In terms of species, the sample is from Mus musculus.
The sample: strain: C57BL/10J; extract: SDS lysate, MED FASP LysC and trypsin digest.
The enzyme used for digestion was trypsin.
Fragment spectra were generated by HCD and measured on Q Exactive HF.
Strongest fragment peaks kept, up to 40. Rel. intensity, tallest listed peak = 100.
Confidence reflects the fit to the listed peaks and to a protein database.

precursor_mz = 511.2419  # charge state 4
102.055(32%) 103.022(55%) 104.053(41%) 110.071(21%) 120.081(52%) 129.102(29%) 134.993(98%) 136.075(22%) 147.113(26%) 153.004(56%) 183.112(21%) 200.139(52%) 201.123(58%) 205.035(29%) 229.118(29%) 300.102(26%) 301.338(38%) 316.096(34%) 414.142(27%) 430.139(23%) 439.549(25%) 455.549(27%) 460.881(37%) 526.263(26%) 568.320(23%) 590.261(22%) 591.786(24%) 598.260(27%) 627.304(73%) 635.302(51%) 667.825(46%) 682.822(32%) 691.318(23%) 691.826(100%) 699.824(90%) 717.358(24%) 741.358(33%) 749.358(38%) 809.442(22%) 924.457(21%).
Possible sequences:
#1 EGM(+15.99)NIVEAMERFGSRN(+0.98)GK (confidence 70%)
#2 EGMNIVEAM(+15.99)ERFGSRN(+0.98)GK (confidence 5%)
#3 another sequence or form (confidence 25%)
Precursor neutral mass: 2040.938 Da
Matched peaks under the best match:
102.055(32%)(a1) 103.022(55%)(none) 104.053(41%)(Imm-M) 110.071(21%)(none) 120.081(52%)(Imm-F) 129.102(29%)(y1-H2O) 134.993(98%)(none) 136.075(22%)(none) 147.113(26%)(y1) 153.004(56%)(none) 183.112(21%)(none) 200.139(52%)(none) 201.123(58%)(none) 205.035(29%)(none) 229.118(29%)(none) 300.102(26%)(none) 301.338(38%)(none) 316.096(34%)(b3-H2O) 414.142(27%)(none) 430.139(23%)(b4-H2O) 439.549(25%)(none) 455.549(27%)(none) 460.881(37%)(none) 526.263(26%)(y9 2+) 568.320(23%)(none) 590.261(22%)(none) 591.786(24%)(y10 2+) 598.260(27%)(none) 627.304(73%)(y11 2+) 635.302(51%)(none) 667.825(46%)(none) 682.822(32%)(y12-H2O 2+) 691.318(23%)(none) 691.826(100%)(y12 2+) 699.824(90%)(none) 717.358(24%)(none) 741.358(33%)(y13 2+) 749.358(38%)(y7-NH3) 809.442(22%)(none) 924.457(21%)(none).